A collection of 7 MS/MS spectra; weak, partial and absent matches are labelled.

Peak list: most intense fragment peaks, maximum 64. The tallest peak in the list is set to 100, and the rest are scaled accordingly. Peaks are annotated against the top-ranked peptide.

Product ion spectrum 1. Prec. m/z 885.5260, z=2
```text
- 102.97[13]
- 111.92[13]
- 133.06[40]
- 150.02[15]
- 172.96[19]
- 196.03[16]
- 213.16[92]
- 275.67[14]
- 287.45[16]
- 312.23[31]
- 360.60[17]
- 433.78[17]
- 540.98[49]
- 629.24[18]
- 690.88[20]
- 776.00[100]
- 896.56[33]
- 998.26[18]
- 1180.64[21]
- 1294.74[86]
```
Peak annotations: 896.56 [y(8)], 1294.74 [y(12)], 213.16 [b(2)], 312.23 [b(3)]
Suggested sequence: VLVYPVAMPLGLLLDR isolated at M+1
Probability correct: 0.75
Observed mass: 1769.037 Da (M+1 peak)

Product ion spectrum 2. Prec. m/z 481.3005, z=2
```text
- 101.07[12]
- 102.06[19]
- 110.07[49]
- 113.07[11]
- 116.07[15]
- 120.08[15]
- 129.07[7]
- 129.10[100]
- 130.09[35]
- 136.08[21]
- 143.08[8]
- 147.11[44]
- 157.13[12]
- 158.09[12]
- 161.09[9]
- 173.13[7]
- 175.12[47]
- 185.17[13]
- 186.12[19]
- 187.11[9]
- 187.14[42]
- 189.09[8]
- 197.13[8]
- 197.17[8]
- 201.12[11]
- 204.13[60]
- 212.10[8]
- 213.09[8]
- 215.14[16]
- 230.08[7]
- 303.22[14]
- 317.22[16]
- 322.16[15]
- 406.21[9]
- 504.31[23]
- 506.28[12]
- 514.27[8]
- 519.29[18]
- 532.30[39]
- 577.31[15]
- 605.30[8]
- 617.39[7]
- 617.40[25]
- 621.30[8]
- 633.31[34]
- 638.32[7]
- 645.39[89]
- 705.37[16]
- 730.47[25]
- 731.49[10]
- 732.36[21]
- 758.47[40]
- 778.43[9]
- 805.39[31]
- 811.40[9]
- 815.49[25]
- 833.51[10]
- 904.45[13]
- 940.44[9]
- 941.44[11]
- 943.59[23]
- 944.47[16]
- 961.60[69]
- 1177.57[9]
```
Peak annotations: 147.11 [y(1)], 204.13 [y(2)], 317.22 [y(3)], 322.16 [b(2)], 532.30 [b(4)], 645.39 [b(5)], 758.47 [b(6)], 815.49 [b(7)], 129.10 [y(1)-H2O], 130.09 [y(1)-NH3], 186.12 [y(2)-H2O], 187.11 [y(2)-NH3], 504.31 [a(4)], 617.39 [a(5)], 730.47 [a(6)], 961.60 [precursor], 110.07 [immonium H]
Suggested sequence: (fo)-HRPILLGK
Probability correct: 0.80
Observed mass: 960.586 Da

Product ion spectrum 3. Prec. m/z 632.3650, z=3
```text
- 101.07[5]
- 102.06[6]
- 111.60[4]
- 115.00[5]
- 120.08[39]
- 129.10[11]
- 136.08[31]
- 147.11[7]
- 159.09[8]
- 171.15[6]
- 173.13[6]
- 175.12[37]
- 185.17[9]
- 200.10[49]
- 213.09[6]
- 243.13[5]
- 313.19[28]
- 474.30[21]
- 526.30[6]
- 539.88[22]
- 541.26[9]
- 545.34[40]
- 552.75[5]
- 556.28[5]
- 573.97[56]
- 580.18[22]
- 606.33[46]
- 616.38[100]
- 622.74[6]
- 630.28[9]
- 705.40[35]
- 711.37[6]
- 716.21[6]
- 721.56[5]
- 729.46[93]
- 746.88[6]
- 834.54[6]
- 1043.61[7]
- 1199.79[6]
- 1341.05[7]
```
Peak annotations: 175.12 [y(1)], 474.30 [y(4)], 545.34 [y(5)], 616.38 [y(6)], 729.46 [y(7)], 1043.61 [y(10)], 200.10 [b(2)], 313.19 [b(3)], 526.30 [b(5)], 213.09 [PD internal], 541.26 [PDITN internal], 101.07 [immonium Q]
Suggested sequence: AQLVNPDITNVLAALVSR isolated at M+1
Probability correct: 0.99
Monoisotopic mass: 1893.0684 Da | Taxon: Trypanosoma brucei | Observed mass: 1894.073 Da (M+1 peak) | Residues whose order the peaks leave open: A1-Q2, V4-N5, P6-I8, T9-V11, L15-S17

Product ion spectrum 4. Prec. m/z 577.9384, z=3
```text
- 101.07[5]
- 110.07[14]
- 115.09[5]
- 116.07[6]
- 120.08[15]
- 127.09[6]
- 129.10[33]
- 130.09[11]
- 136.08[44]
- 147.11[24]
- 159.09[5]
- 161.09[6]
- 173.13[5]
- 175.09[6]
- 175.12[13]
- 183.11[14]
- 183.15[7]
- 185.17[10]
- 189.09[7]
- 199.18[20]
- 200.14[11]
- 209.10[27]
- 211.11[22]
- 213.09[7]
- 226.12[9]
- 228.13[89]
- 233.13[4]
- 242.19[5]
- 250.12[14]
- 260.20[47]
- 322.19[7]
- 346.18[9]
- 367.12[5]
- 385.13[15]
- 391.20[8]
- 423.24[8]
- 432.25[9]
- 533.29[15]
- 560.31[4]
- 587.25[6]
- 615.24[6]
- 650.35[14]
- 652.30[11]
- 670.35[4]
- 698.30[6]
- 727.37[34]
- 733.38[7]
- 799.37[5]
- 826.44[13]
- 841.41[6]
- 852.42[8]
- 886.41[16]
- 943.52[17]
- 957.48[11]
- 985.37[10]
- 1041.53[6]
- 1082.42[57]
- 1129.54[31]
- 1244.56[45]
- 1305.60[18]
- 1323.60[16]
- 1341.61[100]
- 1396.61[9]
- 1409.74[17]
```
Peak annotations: 147.11 [y(1)], 260.20 [y(2)], 432.25 [y(4)], 533.29 [y(5)], 670.35 [y(6)], 727.37 [y(7)], 826.44 [y(8)], 957.48 [y(9)], 1129.54 [y(11)], 1244.56 [y(12)], 1341.61 [y(13)], 228.13 [b(2)], 391.20 [b(3)], 129.10 [y(1)-H2O], 130.09 [y(1)-NH3], 242.19 [y(2)-H2O], 1323.60 [y(13)-H2O], 211.11 [b(2)-NH3], 200.14 [a(2)], 213.09 [PN(deam) internal], 385.13 [PN(deam)GD internal], 615.24 [PN(deam)GDMV internal], 110.07 [immonium H], 136.08 [immonium Y]
Suggested sequence: INYPN(deam)GDMVGHTGDLK
Probability correct: 0.98
Monoisotopic mass: 1730.7934 Da | Precursor mass error: -0.0 ppm | Taxon: Trypanosoma brucei | Observed mass: 1730.793 Da | Residues whose order the peaks leave open: I1-N2, G6-D7, G13-D14

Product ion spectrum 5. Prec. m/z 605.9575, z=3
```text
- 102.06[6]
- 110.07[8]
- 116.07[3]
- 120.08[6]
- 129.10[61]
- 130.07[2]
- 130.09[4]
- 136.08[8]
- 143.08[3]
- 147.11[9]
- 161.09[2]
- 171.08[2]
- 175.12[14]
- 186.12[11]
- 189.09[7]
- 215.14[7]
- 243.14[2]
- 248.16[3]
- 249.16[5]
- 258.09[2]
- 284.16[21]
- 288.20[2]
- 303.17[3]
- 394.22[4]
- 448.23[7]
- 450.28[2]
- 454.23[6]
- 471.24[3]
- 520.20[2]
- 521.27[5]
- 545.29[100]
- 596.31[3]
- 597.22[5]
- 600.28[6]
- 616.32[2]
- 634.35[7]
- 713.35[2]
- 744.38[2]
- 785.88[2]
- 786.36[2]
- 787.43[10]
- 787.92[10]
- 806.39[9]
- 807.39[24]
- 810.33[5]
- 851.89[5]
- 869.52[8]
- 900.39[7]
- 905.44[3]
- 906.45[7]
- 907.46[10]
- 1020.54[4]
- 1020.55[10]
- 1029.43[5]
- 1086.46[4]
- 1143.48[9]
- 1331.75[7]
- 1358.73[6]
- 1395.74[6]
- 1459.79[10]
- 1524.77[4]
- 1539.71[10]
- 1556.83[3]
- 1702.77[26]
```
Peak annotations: 175.12 [y(1)], 288.20 [y(2)], 448.23 [y(3)], 545.29 [y(4)], 787.43 [y(7)], 394.22 [y(7) 2+], 1539.71 [y(12)], 1702.77 [y(13)], 851.89 [y(13) 2+], 471.24 [b(3)], 600.28 [b(4)], 786.36 [b(5)], 900.39 [b(6)], 1029.43 [b(7)], 1086.46 [b(8)], 1143.48 [b(9)], 249.16 [a(2)], 186.12 [GK internal], 258.09 [PC(cam) internal], 102.06 [immonium E], 110.07 [immonium H], 136.08 [immonium Y]
Suggested sequence: IYH(cam)EWNEGGKPC(cam)LR
Probability correct: 0.75
Observed mass: 1814.851 Da

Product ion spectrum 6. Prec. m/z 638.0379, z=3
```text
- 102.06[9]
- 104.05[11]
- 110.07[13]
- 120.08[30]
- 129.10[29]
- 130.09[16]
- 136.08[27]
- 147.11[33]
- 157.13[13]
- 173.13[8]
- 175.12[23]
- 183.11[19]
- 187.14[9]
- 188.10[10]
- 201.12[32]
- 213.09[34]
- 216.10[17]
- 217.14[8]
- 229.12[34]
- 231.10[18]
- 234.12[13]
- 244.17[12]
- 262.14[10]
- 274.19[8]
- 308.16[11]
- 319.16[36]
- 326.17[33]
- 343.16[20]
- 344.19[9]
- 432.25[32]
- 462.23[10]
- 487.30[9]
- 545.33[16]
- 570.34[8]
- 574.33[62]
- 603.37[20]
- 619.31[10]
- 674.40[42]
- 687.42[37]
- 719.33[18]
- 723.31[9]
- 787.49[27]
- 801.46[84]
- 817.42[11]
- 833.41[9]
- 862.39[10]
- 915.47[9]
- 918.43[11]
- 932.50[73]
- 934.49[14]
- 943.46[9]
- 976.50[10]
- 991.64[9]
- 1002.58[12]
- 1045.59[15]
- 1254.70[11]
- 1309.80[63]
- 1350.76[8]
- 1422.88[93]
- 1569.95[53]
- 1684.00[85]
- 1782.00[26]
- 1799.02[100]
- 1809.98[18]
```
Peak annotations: 147.11 [y(1)], 262.14 [y(2)], 319.16 [y(3)], 432.25 [y(4)], 545.33 [y(5)], 1309.80 [y(11)], 1422.88 [y(12)], 1569.95 [y(13)], 1684.00 [y(14)], 1799.02 [y(15)], 229.12 [b(2)], 343.16 [b(3)], 1254.70 [b(10)], 129.10 [y(1)-H2O], 130.09 [y(1)-NH3], 1782.00 [y(15)-NH3], 1350.76 [b(11)-NH3], 201.12 [a(2)], 120.08 [immonium F]
Suggested sequence: LDNFINRPVK(cam)LIIGDK
Probability correct: 0.70
Observed mass: 1911.092 Da

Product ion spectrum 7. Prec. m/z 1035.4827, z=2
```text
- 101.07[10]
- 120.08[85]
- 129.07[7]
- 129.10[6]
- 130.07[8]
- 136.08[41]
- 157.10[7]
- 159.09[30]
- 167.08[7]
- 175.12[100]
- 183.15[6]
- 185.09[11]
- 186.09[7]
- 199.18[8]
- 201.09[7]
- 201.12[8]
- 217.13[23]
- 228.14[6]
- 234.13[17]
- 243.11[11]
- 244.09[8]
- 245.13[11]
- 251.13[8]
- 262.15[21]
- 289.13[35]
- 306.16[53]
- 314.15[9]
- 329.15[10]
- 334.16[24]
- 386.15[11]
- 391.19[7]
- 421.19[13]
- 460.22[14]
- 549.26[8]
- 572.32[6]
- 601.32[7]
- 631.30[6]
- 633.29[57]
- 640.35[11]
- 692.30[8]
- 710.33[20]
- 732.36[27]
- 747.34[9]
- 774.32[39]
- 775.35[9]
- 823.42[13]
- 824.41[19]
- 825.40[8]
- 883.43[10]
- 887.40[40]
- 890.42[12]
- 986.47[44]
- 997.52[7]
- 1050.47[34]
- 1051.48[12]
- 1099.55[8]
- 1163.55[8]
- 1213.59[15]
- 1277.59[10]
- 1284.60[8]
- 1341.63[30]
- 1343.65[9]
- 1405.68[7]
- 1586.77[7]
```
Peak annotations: 175.12 [y(1)], 774.32 [y(5)], 887.40 [y(6)], 1050.47 [y(7)], 1163.55 [y(8)], 1277.59 [y(9)], 1405.68 [y(11)], 825.40 [y(13) 2+], 334.16 [b(2)], 421.19 [b(3)], 710.33 [y(5)-CH4SO], 986.47 [y(7)-CH4SO], 1099.55 [y(8)-CH4SO], 775.35 [b(7)-H2O], 306.16 [a(2)], 101.07 [GA-CO internal], 129.07 [GA internal], 157.10 [SP-CO internal], 167.08 [SP-H2O internal], 185.09 [SP internal], 186.09 [AN internal], 201.12 [LS internal], 217.13 [PF-CO internal], 228.14 [NL internal], 243.11 [GAN internal], 245.13 [PF internal], 120.08 [immonium F], 136.08 [immonium Y], 159.09 [immonium W]
Suggested sequence: WFSPFGANLYLSM(ox)FW(diox)R
Probability correct: 0.85
Monoisotopic mass: 2068.9506 Da | Precursor mass error: +0.1 ppm | Taxon: Escherichia coli | Observed mass: 2068.951 Da | Residues whose order the peaks leave open: W1-F2, P4-F5, G6-A7, S12-W15

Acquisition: Organism of origin: Trypanosoma brucei. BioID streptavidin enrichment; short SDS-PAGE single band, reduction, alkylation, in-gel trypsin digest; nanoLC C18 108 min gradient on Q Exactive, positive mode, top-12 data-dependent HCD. The protein sample was treated with trypsin for digestion. Instrument: Q Exactive. These are deconvoluted peaks, so an ion of higher charge, the precursor included, can appear at its 1+ m/z.